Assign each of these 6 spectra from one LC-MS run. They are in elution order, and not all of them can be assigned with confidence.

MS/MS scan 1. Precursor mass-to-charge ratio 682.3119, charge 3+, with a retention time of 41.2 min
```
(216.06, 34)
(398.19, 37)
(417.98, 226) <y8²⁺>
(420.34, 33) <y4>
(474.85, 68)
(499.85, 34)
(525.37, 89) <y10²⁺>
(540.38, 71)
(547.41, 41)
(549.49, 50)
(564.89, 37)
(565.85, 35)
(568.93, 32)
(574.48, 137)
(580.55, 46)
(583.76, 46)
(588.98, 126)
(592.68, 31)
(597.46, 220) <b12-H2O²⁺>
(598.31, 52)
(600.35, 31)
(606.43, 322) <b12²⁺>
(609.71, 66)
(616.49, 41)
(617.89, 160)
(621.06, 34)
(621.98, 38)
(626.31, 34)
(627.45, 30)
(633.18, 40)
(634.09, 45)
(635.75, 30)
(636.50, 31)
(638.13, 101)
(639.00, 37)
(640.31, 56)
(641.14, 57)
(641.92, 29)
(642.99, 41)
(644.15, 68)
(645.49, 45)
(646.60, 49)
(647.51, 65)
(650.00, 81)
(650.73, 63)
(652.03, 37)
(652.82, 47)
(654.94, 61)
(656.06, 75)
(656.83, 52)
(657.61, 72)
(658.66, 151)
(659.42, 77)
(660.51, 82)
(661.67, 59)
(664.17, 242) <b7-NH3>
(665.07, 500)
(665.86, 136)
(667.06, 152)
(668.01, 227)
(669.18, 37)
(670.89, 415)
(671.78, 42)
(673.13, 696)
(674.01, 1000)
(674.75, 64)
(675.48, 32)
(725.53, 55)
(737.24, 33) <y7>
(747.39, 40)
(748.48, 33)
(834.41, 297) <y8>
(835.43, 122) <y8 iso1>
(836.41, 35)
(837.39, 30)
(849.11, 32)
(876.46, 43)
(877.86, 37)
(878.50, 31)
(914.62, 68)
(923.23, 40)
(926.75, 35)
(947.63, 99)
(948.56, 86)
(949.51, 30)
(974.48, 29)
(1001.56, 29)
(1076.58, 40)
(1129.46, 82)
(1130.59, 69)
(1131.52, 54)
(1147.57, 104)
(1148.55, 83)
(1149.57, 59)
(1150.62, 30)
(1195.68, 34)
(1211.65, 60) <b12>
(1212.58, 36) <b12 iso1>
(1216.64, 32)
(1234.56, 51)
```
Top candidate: TVGSHQADAETNPGPYEGSK [98%]
Explained intensity: 18%
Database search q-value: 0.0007
Stretches of unproven order: T1-E10, T11-N12, G14-Y16, E17-K20

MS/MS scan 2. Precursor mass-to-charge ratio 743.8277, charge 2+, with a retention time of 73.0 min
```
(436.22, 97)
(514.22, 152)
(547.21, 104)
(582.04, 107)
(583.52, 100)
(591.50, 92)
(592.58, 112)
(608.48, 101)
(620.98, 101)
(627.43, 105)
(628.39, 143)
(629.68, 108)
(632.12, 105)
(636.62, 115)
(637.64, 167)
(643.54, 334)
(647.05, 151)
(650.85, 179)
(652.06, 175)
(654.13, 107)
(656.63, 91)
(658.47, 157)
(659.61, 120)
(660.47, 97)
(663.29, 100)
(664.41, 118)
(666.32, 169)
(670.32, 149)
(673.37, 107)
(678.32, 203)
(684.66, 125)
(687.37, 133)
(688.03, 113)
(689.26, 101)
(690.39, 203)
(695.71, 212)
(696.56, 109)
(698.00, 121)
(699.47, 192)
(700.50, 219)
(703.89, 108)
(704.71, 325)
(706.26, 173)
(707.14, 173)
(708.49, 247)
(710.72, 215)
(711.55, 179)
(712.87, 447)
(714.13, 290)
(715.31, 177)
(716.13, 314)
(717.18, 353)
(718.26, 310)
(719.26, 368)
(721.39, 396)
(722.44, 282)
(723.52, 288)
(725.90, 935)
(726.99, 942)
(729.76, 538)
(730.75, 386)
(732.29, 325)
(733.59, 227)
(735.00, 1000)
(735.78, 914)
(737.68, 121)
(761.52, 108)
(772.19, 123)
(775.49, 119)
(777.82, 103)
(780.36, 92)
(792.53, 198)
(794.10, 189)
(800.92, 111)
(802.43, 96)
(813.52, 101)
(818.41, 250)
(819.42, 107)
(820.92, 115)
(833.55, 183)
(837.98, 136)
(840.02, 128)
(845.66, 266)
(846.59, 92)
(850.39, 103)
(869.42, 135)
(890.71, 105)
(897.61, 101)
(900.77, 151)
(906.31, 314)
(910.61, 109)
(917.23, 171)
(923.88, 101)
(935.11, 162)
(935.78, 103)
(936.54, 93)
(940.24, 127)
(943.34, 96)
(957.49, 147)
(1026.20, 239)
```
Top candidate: not identified

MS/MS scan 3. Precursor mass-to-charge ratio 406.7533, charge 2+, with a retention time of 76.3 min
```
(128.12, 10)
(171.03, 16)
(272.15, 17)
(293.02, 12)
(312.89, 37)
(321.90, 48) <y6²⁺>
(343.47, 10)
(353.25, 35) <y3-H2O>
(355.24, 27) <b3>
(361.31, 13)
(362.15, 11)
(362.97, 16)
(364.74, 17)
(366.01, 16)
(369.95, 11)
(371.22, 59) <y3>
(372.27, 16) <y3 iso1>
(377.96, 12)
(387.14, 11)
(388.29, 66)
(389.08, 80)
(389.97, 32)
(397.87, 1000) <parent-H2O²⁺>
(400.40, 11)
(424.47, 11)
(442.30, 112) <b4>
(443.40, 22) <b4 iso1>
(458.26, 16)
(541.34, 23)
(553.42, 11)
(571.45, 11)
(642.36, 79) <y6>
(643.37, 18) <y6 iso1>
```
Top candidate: (+42.01)-KALSPVR [85%]; else K(+42.01)ALSPVR [5%]
The site of the modification is ambiguous.
Explained intensity: 75%
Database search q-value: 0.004
Stretches of unproven order: A2-L3, P5-R7

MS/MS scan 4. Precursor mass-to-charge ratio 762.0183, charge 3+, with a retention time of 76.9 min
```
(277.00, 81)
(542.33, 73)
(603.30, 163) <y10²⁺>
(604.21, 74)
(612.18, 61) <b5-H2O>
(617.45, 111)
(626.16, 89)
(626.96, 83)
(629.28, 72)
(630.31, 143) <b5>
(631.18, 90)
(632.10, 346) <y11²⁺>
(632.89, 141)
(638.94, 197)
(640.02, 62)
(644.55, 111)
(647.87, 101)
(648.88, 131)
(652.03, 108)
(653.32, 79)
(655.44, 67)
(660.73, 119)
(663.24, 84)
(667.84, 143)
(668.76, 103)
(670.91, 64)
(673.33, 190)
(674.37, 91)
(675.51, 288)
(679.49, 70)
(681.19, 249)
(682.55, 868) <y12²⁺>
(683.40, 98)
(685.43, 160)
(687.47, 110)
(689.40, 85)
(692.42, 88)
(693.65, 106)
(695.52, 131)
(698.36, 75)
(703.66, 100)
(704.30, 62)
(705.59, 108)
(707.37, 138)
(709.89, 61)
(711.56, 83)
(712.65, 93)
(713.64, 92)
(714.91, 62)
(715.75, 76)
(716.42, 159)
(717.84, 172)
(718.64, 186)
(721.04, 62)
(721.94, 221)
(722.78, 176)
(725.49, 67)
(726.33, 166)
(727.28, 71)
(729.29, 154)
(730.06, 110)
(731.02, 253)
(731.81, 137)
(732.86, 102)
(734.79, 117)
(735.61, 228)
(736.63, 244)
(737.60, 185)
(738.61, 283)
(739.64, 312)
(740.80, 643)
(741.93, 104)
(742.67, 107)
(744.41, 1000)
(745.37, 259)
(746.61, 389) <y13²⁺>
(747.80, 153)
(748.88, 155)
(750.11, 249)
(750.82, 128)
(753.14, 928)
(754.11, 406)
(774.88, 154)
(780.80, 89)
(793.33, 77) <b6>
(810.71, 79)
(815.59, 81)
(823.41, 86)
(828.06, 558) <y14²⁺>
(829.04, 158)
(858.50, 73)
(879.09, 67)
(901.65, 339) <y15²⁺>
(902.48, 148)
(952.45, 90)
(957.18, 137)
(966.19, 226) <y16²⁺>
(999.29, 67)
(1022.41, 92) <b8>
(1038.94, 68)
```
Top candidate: (-17.03)-QLEEM(+15.99)YQTGSLNLHNQSHR [90%]
Explained intensity: 19%
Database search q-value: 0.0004
Stretches of unproven order: Q1-E3, S10-R19

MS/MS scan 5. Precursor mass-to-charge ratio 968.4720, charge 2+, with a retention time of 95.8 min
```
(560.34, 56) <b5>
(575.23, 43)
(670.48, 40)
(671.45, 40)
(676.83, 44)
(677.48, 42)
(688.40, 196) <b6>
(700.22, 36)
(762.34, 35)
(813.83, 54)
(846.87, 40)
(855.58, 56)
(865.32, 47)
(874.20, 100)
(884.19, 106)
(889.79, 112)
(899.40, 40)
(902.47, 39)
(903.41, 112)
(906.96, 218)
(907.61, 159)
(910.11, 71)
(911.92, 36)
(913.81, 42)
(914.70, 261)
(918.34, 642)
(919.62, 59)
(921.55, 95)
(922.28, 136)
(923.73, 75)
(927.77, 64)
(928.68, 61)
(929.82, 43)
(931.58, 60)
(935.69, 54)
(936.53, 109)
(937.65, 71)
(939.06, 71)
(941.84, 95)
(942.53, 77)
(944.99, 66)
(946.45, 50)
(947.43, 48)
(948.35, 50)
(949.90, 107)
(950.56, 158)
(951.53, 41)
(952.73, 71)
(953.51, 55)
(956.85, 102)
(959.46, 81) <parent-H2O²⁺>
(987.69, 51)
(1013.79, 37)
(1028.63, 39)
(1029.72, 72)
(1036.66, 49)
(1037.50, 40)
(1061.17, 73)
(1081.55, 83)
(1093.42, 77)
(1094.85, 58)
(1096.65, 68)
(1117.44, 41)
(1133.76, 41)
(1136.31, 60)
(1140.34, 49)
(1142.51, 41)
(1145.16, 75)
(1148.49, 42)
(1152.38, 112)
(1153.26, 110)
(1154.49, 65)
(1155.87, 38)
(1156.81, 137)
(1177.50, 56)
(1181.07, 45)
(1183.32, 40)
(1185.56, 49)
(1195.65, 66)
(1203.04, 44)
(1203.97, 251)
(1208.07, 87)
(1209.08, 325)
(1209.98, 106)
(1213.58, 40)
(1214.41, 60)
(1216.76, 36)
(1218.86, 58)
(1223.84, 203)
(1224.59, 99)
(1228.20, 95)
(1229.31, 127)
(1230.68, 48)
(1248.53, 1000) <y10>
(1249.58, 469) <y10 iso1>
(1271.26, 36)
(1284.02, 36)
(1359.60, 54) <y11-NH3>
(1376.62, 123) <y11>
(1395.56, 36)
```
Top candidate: ILADFQPDEEM(+15.99)TEILR [90%]
Explained intensity: 21%
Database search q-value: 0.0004
Stretches of unproven order: I1-F5, P7-R16

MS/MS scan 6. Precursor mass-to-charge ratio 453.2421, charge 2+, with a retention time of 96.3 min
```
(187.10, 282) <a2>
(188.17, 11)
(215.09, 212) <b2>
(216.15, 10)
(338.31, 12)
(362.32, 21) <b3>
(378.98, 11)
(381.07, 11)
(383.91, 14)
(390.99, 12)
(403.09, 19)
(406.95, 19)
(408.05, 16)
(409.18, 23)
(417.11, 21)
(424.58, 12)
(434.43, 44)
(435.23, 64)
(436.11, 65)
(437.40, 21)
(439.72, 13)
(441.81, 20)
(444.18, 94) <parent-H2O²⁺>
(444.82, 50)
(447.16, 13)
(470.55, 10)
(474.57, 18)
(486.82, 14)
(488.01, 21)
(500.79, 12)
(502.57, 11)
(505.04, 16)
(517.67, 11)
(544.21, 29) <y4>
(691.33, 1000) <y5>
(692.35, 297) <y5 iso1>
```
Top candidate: TIFSYFK [60%]

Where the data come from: Sampled organism(s): Mus musculus. Recorded for this sample: material: brain HA immunoprecipitate, HA-MOP gel band; genotype: HA-MOP knock-in (HA-tagged Oprm1); treatment: morphine; dose: 30 mg/kg i.p; time: 30 min; extract: anti-HA immunoprecipitation, in-gel tryptic digest. Proteins were cut into peptides with trypsin. Mass spectrometer: LTQ Orbitrap Velos. Fragmentation method: CID. Fragment masses are of low resolution, good to about 0.5 m/z.